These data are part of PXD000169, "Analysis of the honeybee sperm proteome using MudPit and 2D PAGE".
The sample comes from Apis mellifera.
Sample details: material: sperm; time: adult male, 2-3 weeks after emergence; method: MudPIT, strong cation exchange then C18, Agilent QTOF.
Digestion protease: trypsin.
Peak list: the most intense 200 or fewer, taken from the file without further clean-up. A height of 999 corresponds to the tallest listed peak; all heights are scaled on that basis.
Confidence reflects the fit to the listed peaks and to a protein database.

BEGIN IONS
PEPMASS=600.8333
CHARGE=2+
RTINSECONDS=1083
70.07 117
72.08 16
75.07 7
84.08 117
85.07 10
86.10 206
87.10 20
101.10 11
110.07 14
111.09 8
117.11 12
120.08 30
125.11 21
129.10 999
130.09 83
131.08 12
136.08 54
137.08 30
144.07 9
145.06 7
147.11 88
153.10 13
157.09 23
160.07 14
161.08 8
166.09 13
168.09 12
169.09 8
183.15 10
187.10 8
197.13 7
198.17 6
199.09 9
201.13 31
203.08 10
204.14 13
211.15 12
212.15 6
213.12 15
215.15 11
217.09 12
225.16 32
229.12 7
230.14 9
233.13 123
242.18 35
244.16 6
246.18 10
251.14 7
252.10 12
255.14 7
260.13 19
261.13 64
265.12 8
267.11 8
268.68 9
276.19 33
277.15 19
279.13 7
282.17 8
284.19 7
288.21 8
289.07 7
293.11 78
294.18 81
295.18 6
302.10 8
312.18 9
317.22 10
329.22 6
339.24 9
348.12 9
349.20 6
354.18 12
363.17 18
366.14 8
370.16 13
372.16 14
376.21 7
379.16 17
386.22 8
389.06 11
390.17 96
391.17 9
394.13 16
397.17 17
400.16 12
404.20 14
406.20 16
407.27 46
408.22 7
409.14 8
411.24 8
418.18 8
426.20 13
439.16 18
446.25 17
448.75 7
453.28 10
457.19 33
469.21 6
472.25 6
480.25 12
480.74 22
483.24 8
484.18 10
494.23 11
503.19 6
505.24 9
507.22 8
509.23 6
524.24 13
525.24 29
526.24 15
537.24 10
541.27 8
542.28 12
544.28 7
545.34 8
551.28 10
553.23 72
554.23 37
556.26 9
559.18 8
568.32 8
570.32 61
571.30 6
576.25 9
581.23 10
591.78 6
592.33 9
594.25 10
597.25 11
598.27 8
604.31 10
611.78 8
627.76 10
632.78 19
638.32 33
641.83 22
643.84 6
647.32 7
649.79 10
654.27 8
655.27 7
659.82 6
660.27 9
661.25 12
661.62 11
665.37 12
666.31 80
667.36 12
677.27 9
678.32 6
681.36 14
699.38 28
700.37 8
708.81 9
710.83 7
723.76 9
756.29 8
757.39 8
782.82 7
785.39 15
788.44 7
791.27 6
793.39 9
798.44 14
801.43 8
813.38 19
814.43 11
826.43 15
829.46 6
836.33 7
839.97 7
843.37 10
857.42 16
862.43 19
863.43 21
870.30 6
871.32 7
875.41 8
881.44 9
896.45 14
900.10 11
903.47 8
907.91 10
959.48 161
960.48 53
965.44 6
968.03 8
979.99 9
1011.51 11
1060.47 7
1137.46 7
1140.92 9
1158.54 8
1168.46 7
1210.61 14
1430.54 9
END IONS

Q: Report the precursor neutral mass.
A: 1199.652 Da, which is the difference m/z − 1.00728 multiplied by 2.

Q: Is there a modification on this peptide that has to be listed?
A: Modifications to report: none.

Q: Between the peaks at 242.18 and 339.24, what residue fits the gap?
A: The gap comes to 97.06. The residue that fits is proline (P), residue mass 97.05.

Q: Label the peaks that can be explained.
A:
y_1-H2O 129.10
imm L/I 86.10
y_7 959.48
imm K-NH3 84.08
imm P 70.07
int(PYE) 390.17
y_1 147.11
y_2 294.18
int(PYEYL) 666.31
int(PYEY) 553.23
y_4 570.32
imm Y 136.08
y_7 isotope 960.48
y_3 407.27
int(PYEY) isotope 554.23
b_2 242.18
b_2-NH3 225.16
imm F 120.08
y_5 699.38
y_6 isotope 863.43
y_6 862.43
y_2-NH3 277.15
int(PYEYLF) 813.38
int(EYL) 406.20
int(PYE-H2O) 372.16
y_5-H2O 681.36
y_7²⁺ 480.25
int(PYE) isotope 391.17
b_3 339.24
precursor-NH3²⁺ 592.33
y_8²⁺ 544.28
y_2 isotope 295.18

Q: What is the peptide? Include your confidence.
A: LKPYEYLFK
Estimated confidence: almost certain, 99%
Lower-ranked matches: -

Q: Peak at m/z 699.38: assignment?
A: m/z 699.38 is y_5: the last 5 residues (EYLFK), charge 1+.